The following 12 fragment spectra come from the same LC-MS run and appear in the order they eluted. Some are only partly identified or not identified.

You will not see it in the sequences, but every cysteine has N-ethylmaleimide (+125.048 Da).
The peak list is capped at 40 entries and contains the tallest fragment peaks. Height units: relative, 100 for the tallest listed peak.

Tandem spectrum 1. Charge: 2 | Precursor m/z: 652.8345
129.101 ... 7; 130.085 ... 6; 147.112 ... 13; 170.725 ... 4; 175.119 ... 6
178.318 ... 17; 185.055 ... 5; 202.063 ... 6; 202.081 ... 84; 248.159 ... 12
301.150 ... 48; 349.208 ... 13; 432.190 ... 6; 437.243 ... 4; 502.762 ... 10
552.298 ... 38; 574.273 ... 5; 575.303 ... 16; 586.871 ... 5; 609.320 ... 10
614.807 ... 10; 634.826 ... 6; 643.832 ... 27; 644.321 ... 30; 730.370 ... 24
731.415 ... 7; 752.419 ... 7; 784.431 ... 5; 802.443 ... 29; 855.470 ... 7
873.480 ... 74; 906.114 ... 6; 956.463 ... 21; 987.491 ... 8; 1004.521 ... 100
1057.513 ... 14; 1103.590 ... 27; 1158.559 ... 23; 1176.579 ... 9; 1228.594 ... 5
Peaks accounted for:
129.101,y1-H2O
130.085,y1-NH3
147.112,y1
185.055,b2-NH3
202.081,b2
248.159,y2
301.150,b3
349.208,y3
432.190,b4
437.243,y8++
502.762,y9++
552.298,y10++
575.303,y5
609.320,y11++
643.832,precursor-H2O++
644.321,precursor-NH3++
730.370,b7
784.431,y7-H2O
802.443,y7
855.470,y8-H2O
873.480,y8
956.463,b9
987.491,y9-NH3
1004.521,y9
1057.513,b10
1103.590,y10
1158.559,b11
Candidate: SNVMAARPETTK (very high, 99%)

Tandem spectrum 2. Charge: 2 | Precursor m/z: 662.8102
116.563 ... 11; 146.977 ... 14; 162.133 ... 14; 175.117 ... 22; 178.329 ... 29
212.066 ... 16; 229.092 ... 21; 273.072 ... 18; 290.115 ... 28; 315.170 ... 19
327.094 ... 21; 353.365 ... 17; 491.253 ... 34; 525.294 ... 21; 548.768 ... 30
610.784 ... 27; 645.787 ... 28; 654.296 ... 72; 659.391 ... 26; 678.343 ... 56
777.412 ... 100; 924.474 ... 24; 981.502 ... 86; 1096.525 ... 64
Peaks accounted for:
175.117,y1
212.066,b2-NH3
229.092,b2
327.094,b3-NH3
491.253,y8++
525.294,y4
548.768,y9++
654.296,precursor-NH3++
678.343,y5
777.412,y6
924.474,y7
981.502,y8
1096.525,y9
Candidate: NNDGFVH(+15.99)NHVR (moderate, 65%); NNDGFVHNH(+15.99)VR (very low, 5%)
The site of the modification is ambiguous.

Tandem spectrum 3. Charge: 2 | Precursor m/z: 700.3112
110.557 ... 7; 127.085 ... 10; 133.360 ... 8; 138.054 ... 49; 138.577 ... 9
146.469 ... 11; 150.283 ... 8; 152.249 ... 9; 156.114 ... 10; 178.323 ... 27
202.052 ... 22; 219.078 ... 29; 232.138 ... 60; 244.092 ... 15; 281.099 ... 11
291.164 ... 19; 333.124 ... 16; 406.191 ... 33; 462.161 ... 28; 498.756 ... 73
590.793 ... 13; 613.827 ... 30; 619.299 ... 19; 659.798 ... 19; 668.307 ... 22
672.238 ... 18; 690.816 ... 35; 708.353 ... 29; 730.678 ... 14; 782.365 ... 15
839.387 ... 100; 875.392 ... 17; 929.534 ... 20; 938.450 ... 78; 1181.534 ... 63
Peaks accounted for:
219.078,b2
244.092,int(NE)
291.164,y3
333.124,b3
406.191,y4
462.161,b4
619.299,y6
668.307,precursor-CH4SO++
782.365,y7
839.387,y8
938.450,y9
1181.534,y11
Candidate: AM(+15.99)NEVGYNVN(+0.98)GSK (very high, 98%)

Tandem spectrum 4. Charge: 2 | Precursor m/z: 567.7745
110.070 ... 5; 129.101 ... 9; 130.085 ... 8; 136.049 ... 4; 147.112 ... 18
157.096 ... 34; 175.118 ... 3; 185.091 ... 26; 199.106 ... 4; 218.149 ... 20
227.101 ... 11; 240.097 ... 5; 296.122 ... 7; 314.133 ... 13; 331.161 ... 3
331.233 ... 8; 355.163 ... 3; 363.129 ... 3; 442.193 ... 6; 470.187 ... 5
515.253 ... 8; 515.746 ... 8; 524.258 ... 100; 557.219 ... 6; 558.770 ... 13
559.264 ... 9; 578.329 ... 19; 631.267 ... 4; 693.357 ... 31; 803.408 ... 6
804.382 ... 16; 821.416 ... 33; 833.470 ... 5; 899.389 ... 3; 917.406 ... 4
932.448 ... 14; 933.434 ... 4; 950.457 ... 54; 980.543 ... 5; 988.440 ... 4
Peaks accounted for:
129.101,y1-H2O
130.085,y1-NH3
147.112,y1
157.096,a2
185.091,b2
199.106,int(PE-CO)
218.149,y2
227.101,int(PE)
296.122,b3-H2O
314.133,b3
331.233,y3
355.163,int(PEQ)
363.129,int(DGW(+3.99))
442.193,b4
470.187,int(PEQD)
515.253,y9-H2O++
515.746,y9-NH3++
524.258,y9++
557.219,b5
558.770,precursor-H2O++
559.264,precursor-NH3++
578.329,y5
693.357,y6
803.408,y7-H2O
804.382,y7-NH3
821.416,y7
899.389,b8-H2O
917.406,b8
932.448,y8-H2O
933.434,y8-NH3
950.457,y8
988.440,b9
Candidate: SPEQDGW(+3.99)LAK (high, 90%)

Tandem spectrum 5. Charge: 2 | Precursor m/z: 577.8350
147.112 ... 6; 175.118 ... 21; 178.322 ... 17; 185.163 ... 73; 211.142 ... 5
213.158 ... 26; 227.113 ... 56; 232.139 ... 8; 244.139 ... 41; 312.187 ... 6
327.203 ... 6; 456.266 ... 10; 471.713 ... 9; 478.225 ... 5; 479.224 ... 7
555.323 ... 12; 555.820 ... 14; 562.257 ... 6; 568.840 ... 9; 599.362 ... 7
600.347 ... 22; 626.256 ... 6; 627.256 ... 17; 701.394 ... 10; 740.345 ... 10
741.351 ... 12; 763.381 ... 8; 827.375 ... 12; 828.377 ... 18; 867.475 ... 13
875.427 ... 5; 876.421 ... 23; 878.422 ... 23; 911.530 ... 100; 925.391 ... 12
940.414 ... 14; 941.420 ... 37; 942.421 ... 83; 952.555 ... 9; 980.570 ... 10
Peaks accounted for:
175.118,y1
227.113,b2-NH3
244.139,b2
456.266,y8++
555.323,b5
568.840,precursor-H2O++
600.347,y5
701.394,y6
867.475,b8
911.530,y8
952.555,a9
980.570,b9
Candidate: SRPLTPSQLR (very high, 99%)

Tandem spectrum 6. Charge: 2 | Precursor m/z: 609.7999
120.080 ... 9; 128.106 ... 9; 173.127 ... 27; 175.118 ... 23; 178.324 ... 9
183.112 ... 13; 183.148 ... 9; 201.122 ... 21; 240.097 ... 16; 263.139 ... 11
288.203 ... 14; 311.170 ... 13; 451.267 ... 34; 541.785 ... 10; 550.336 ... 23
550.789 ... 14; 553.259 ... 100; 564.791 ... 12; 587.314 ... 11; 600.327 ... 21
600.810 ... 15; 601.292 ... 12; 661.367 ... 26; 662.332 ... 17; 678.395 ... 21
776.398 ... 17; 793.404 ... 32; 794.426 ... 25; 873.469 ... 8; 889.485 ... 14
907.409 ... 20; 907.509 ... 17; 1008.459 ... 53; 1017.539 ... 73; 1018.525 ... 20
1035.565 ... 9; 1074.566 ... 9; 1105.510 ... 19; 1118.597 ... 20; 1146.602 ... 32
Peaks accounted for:
120.080,immonium F
183.148,a2
263.139,y2
553.259,y9++
601.292,precursor-NH3++
662.332,y5
907.409,y7
1008.459,y8
1105.510,y9
Candidate: LPTNMNERPF (very high, 99%)

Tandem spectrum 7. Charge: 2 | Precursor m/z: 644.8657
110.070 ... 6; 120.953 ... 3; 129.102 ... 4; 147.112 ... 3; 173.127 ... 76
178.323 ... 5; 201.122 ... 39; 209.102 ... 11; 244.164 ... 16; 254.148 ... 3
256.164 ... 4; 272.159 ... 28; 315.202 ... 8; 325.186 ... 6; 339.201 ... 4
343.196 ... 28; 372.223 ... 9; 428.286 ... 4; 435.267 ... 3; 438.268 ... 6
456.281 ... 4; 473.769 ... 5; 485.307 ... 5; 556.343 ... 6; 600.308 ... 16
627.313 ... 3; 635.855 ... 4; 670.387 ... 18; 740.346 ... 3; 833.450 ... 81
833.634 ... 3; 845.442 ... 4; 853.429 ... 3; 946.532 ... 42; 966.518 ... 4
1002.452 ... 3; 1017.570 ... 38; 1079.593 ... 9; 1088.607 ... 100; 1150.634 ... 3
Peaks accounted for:
129.102,y1-H2O
147.112,y1
173.127,a2
201.122,b2
244.164,y2
254.148,b3-H2O
256.164,int(AAI)
272.159,b3
315.202,y3
325.186,b4-H2O
339.201,int(LGAP)
343.196,b4
372.223,y4
428.286,a5
438.268,b5-H2O
456.281,b5
473.769,y9++
485.307,y5
556.343,y6
635.855,precursor-H2O++
670.387,y7
833.450,y8
946.532,y9
1017.570,y10
1088.607,y11
Candidate: TVAAIYNALGAPK (very high, 99%)

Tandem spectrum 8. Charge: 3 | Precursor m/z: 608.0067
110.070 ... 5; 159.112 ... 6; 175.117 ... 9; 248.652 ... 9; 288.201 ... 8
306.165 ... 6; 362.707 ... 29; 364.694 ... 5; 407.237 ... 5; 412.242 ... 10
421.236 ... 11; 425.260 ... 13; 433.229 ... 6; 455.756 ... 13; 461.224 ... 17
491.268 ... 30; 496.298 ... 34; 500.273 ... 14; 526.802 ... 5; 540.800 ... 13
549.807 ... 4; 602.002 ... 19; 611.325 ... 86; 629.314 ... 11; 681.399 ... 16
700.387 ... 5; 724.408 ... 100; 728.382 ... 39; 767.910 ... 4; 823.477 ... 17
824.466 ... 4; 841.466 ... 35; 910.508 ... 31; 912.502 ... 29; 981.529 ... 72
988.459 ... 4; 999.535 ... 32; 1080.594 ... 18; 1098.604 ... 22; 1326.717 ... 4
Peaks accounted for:
110.070,immonium H
175.117,y1
248.652,y4++
288.201,y2
306.165,y5++
362.707,y6++
364.694,b7++
412.242,y7++
421.236,b8++
425.260,y3
433.229,a4
455.756,y8++
461.224,b4
496.298,y4
500.273,b10++
540.800,b11-H2O++
549.807,b11++
602.002,precursor-H2O+++
611.325,y5
629.314,b6
681.399,y13++
700.387,a7
724.408,y6
728.382,b7
767.910,b15++
823.477,y7
841.466,b8
910.508,y8
912.502,b9
999.535,b10
1080.594,b11-H2O
1098.604,b11
1326.717,b13
Candidate: VH(+15.99)AHPAVLASVLDAHLR (very low, 35%); VHAH(+15.99)PAVLASVLDAHLR (very low, 35%)
The site of the modification is ambiguous.

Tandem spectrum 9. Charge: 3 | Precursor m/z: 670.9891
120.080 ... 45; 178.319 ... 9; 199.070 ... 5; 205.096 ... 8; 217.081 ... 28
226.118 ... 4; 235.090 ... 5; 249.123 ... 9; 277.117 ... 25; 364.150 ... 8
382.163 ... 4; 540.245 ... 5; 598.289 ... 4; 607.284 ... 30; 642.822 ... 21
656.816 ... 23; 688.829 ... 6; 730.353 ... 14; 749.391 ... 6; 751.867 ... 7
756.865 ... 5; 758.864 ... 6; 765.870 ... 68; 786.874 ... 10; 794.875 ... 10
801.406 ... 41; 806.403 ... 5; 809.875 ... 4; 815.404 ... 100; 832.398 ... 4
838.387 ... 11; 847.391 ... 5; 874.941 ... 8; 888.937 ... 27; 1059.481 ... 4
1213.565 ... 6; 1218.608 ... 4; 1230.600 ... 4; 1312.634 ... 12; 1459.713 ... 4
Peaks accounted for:
120.080,immonium F
205.096,b2
217.081,y2-H2O
235.090,y2
249.123,int(FE-CO)
277.117,int(FE)
364.150,y3-H2O
382.163,y3
688.829,b13++
756.865,b15-H2O++
765.870,b15++
806.403,b16-H2O++
815.404,b16++
838.387,y16-H2O++
847.391,y16++
888.937,b17++
1218.608,b11
Candidate: FGIPIEGHHTETGPGVFES (high, 90%)

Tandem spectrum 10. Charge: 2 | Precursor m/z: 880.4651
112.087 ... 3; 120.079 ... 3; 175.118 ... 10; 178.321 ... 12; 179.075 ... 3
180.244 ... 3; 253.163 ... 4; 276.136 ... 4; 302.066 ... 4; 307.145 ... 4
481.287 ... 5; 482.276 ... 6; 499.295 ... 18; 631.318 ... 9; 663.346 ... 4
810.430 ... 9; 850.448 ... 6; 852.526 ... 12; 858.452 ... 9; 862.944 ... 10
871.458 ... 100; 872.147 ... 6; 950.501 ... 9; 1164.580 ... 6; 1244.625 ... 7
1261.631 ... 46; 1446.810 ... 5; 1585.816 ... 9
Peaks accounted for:
112.087,immonium R-NH3
120.079,immonium F
175.118,y1
481.287,b4-H2O
482.276,b4-NH3
499.295,b4
631.318,y10++
663.346,y5
810.430,y6
871.458,precursor-H2O++
950.501,b8
1164.580,y9
1244.625,b10
1261.631,y10
1585.816,b13
Candidate: QTLRPPQEFFNVQR (high, 90%)

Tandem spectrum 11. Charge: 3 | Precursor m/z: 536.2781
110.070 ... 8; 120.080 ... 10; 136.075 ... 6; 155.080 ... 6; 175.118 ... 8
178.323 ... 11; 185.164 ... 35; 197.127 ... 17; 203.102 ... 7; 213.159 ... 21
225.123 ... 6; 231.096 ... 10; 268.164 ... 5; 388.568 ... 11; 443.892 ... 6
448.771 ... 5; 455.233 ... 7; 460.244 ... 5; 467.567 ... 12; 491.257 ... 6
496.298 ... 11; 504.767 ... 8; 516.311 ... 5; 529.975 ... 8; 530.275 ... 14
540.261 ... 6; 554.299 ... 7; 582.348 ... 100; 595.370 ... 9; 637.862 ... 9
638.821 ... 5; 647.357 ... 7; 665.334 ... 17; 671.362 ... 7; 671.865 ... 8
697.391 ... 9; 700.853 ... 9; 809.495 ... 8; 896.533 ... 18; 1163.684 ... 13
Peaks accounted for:
110.070,immonium H
120.080,immonium F
225.123,b2-NH3
455.233,y8++
504.767,y9++
530.275,precursor-H2O+++
540.261,b9-H2O++
554.299,y10++
647.357,y6
665.334,b11-H2O++
700.853,b12-H2O++
Candidate: QLEEVVFDHLHAVA (moderate, 80%)

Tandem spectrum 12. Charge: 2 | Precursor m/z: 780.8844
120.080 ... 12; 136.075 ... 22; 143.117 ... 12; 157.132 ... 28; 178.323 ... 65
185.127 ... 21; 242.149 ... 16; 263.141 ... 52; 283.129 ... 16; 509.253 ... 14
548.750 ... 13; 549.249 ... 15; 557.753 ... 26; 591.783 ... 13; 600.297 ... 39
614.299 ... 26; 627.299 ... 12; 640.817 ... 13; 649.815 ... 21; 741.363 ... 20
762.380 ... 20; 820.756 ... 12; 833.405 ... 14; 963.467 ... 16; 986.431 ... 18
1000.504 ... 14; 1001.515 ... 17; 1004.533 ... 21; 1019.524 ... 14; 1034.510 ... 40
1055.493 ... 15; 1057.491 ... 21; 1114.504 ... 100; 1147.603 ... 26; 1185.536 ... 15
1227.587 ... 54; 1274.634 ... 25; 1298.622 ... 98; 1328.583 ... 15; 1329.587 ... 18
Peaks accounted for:
136.075,immonium Y
157.132,int(IA-CO)
185.127,int(IA)
242.149,int(AGI)
263.141,y2
548.750,b10-H2O++
549.249,b10-H2O++ isotope
557.753,b10++
614.299,b11++
649.815,b12++
1114.504,b10
1227.587,b11
1298.622,b12
Candidate: TYGWHLNNAGIALM (high, 85%)

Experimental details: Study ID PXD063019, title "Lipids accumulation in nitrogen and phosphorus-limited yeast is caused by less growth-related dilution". Species listed for the study: Yarrowia lipolytica and Rhodotorula toruloides. Recorded for this sample: strain: IFO0880; material: cells; method: label-free data-dependent acquisition, Orbitrap Fusion Lumos. Digest: trypsin. Ions fragmented via HCD.